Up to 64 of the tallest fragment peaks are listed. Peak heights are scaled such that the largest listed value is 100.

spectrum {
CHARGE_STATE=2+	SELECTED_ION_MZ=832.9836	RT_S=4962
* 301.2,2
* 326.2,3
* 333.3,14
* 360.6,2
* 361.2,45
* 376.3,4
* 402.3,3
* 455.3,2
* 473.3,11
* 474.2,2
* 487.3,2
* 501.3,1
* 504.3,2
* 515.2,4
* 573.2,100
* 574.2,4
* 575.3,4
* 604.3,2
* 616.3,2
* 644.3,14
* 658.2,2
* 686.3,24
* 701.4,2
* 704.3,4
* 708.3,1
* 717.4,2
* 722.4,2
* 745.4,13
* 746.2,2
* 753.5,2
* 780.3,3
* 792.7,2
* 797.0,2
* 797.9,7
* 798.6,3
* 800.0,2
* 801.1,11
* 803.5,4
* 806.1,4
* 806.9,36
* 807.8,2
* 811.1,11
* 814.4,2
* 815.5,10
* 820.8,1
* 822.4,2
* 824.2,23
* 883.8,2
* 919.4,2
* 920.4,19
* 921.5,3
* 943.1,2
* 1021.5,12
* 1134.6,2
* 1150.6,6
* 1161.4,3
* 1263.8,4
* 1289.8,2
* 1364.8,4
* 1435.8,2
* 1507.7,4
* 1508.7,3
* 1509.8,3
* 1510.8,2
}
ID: [+229.1629]-ATLETPTFAQK[+229.1629], 99%
Modified residues: a TMT 6/10/11-plex tag on the N-terminus and a TMT 6/10/11-plex tag on K11 | Bond coverage: 9 of 10 | Observed mass: 1663.953 Da | Order not fixed by the main ion series: P6-T7
Peak annotations: 376.3 -> y(1) +K[+229.1629]; 504.3 -> y(2) +Q; 575.3 -> y(3) +A; 722.4 -> y(4) +F; 920.4 -> y(6) +PT; 1021.5 -> y(7) +T; 1150.6 -> y(8) +E; 1263.8 -> y(9) +L; 1364.8 -> y(10) +T; 301.2 -> b(1) +[+229.1629]-A; 402.3 -> b(2) +T; 515.2 -> b(3) +L; 644.3 -> b(4) +E; 745.4 -> b(5) +T; 1289.8 -> b(10); 704.3 -> y(4)-H2O; 814.4 -> a(6); 824.2 -> precursor-H2O^2+; 921.5 -> y(6) iso1

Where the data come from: Organism(s): Mus musculus. Proteins were subjected to digestion with trypsin. Fragmentation: CID. Low-resolution MS/MS; allow 0.5 m/z on fragment masses.